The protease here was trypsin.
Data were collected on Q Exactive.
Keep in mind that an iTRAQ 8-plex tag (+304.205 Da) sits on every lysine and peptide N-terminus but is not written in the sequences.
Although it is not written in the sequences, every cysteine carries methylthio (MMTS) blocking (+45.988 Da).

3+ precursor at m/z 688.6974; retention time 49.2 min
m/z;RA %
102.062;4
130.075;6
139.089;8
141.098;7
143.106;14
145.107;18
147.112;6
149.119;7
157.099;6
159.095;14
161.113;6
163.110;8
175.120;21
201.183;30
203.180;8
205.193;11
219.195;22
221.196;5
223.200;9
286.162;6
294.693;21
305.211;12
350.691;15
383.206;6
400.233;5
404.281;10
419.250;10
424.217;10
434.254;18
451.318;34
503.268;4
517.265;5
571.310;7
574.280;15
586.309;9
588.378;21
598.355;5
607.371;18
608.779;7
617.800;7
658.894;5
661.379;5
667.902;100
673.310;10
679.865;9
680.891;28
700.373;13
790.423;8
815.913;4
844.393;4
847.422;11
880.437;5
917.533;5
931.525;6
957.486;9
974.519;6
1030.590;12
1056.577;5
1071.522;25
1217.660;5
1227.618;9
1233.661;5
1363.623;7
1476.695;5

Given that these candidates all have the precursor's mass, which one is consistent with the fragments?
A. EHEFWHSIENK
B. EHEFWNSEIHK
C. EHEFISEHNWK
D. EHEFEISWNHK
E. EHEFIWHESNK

Answer B: EHEFWNSEIHK. Ion types: b and y; matched: 9 for A, 16 for B, 8 for C, 11 for D and 8 for E.

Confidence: 99%
Labelled peaks: 286.162 (b2++), 294.693 (y2++), 305.211 (whole tag), 424.217 (b4++), 434.254 (b1), 451.318 (y1), 517.265 (b5++), 571.310 (b2), 574.280 (b6++), 588.378 (y2), 608.779 (b7-H2O++), 617.800 (b7++), 673.310 (b8-H2O++), 815.913 (y10++), 847.422 (b4), 917.533 (y5), 1217.660 (y7), 1363.623 (b8), 1476.695 (b9)
Apparently also in the isolation window: NIEEWPQR (2+), giving 175.120 (y1), 400.233 (y3), 586.309 (y4), 661.379 (b3), 790.423 (b4), 844.393 (y6), 957.486 (y7)